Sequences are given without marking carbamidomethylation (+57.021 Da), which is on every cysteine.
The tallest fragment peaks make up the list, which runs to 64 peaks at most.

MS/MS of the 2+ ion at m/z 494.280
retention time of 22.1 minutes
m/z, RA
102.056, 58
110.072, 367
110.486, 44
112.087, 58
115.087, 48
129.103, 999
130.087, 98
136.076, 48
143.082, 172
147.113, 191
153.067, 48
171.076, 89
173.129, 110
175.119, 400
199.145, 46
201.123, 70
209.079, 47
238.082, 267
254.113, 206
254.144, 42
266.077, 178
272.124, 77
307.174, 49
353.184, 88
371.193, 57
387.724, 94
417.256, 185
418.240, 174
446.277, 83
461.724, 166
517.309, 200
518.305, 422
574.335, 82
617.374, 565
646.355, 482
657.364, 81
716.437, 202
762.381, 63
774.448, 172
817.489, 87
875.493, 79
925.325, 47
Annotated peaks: 175.119: y1 +R, 417.256: y4 +GGK, 518.305: y5 +T, 617.374: y6 +V, 716.437: y7 +V, 817.489: y8 +T, 171.076: b2 +[+42.0106]-GA, 272.124: b3 +T, 371.193: b4 +V, 153.067: b2-H2O, 254.113: b3-H2O, 353.184: b4-H2O, 143.082: a2, 112.087: immonium R-NH3
Leading candidate: [+42.0106]-GATVVTGGKR
Assignment confidence: more likely than not, 75%

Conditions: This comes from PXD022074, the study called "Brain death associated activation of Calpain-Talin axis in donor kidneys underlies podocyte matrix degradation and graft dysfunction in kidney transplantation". The sample comes from Homo sapiens. Recorded for this sample: run type: fraction series; material: kidney cortex biopsy, pooled; fraction: gel slice 13. Proteins were subjected to digestion with trypsin. Acquisition was done on Q Exactive HF.